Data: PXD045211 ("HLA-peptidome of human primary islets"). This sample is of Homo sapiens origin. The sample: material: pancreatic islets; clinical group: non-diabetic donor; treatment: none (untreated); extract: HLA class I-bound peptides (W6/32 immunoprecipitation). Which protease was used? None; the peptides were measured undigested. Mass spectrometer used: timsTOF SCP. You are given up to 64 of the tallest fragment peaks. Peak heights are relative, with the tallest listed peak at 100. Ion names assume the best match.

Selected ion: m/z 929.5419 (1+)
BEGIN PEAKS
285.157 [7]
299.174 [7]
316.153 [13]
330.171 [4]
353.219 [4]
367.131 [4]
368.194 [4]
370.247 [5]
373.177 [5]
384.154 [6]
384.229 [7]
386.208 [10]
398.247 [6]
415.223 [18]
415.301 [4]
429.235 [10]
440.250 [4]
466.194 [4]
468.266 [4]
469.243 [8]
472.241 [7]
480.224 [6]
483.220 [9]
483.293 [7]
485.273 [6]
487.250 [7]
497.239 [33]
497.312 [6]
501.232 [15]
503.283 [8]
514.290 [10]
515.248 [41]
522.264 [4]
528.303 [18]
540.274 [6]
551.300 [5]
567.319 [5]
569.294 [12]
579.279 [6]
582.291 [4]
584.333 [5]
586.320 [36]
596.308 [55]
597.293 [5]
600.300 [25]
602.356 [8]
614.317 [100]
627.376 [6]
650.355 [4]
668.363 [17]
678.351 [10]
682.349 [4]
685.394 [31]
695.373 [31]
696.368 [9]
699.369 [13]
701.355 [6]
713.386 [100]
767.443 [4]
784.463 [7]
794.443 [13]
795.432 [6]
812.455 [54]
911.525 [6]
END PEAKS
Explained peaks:
299.174	b(3) +GQI
386.208	b(4) +S
515.248	b(5) +E
614.317	b(6) +V
713.386	b(7) +V
812.455	b(8) +V
368.194	b(4)-H2O
497.239	b(5)-H2O
596.308	b(6)-H2O
597.293	b(6)-NH3
695.373	b(7)-H2O
794.443	b(8)-H2O
795.432	b(8)-NH3
487.250	a(5)
586.320	a(6)
685.394	a(7)
784.463	a(8)
911.525	parent-H2O
316.153	int. SEV
330.171	int. ISE
415.223	int. SEVV
429.235	int. ISEV
696.368	b(7)-H2O iso1
ID: GQISEVVVV (prob. 99%)
Mods: none; Formula: C41H72N10O14; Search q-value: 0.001; Species: Homo sapiens; Neutral mass: 928.535 Da; Residues whose order the peaks leave open: G1-I3